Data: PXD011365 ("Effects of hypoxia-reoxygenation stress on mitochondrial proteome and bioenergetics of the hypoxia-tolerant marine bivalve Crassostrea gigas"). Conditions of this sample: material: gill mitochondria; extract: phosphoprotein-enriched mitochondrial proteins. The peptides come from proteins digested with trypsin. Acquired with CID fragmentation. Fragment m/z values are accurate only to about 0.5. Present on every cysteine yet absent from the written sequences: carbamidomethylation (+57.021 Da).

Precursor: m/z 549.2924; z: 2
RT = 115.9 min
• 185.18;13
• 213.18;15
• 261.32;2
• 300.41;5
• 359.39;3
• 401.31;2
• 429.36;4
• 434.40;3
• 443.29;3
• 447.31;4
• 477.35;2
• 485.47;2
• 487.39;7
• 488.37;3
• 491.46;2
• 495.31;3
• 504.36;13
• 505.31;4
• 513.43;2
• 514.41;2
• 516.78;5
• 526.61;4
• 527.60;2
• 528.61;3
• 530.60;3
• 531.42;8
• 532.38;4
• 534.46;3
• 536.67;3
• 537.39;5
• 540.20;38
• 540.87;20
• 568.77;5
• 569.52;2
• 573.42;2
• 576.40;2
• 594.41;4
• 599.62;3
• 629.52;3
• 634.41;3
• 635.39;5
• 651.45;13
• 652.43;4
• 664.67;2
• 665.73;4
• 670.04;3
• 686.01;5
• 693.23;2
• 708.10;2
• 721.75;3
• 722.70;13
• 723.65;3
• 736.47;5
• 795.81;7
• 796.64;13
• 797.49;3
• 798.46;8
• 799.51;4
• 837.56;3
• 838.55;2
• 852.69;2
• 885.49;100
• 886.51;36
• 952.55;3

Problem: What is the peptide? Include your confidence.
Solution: LVSFFGWNK
Est. probability: 99%

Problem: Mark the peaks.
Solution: 185.18 a2, 213.18 b2, 261.32 y2, 300.41 b3, 443.29 y7²⁺, 487.39 y4-NH3, 504.36 y4, 505.31 y4 iso1, 540.20 prec-H2O²⁺, 576.40 b5-H2O, 594.41 b5, 651.45 y5 or b6, 798.46 y6, 799.51 y6 iso1, 837.56 b7, 838.55 b7 iso1, 885.49 y7, 886.51 y7 iso1

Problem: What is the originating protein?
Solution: Magnesium-dependent phosphatase 1 (CGI_10021417, K1QJF0), residues 122 to 130 (shared; other genes: 3).

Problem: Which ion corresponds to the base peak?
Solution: Ion y7 is the peak at m/z 885.49: the last 7 residues (SFFGWNK), charge 1+.

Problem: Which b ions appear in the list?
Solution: b2, b3, b5 and b7.

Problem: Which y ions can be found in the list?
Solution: y2, y4, y6 and y7.